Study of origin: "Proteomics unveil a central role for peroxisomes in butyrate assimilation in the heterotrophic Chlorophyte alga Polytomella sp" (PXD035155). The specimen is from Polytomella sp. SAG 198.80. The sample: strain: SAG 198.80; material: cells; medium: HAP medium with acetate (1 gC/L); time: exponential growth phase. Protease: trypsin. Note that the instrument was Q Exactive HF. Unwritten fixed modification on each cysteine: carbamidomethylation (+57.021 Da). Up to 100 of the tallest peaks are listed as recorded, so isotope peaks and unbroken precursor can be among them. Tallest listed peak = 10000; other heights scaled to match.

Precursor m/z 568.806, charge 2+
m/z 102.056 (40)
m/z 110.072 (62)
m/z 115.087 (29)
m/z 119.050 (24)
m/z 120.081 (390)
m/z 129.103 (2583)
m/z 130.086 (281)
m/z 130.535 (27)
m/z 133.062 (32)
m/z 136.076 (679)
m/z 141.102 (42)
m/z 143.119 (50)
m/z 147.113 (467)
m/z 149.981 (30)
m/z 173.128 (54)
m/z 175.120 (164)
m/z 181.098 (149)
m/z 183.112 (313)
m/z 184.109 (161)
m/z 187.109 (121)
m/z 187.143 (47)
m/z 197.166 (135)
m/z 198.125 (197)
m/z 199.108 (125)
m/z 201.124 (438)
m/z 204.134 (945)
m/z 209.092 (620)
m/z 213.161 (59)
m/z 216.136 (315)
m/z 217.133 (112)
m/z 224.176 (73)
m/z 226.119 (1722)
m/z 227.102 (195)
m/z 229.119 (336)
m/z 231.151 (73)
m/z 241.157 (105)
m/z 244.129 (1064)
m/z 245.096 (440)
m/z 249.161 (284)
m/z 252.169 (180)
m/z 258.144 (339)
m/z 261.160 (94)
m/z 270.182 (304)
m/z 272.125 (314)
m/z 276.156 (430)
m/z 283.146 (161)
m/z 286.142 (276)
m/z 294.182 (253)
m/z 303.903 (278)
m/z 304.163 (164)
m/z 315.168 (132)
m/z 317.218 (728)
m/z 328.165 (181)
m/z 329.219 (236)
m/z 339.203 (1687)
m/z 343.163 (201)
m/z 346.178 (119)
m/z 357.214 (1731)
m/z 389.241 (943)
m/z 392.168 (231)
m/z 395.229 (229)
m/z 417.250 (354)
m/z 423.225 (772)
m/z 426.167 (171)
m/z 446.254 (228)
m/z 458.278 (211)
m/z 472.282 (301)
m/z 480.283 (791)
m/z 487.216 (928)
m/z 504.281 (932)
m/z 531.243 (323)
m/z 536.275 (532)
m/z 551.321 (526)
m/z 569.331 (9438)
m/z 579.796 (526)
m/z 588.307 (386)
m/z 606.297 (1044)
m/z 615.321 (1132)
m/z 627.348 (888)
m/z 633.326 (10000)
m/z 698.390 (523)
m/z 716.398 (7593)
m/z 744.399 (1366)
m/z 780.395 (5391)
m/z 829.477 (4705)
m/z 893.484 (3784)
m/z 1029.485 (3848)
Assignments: 147.11 y(1), 276.16 y(2), 389.24 y(3), 536.28 y(4), 633.33 y(5), 780.40 y(6), 893.48 y(7), 244.13 b(2), 357.21 b(3), 504.28 b(4), 129.10 y(1)-H2O, 130.09 y(1)-NH3, 258.14 y(2)-H2O, 569.33 y(5)-CH4SO, 615.32 y(5)-H2O, 716.40 y(6)-CH4SO, 829.48 y(7)-CH4SO, 226.12 b(2)-H2O, 227.10 b(2)-NH3, 339.20 b(3)-H2O, 216.14 a(2), 329.22 a(3), 245.10 internal PM(ox), 261.16 internal LF, 102.06 imm(E), 120.08 imm(F)
Peptide call: DKLFPM(ox)LEK (confident)
Modifications: oxidation on M6
Elemental formula: C52H85N11O15S
Monoisotopic mass: 1135.5947 Da
Backbone bonds with an ion: 7 of 8
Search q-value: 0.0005
From protein: Elongation factor Tu, chloroplastic (PPAR00522_LOCUS3207, A0A6U0UDS7)
Location: 292-300
Neutral mass: 1135.597 Da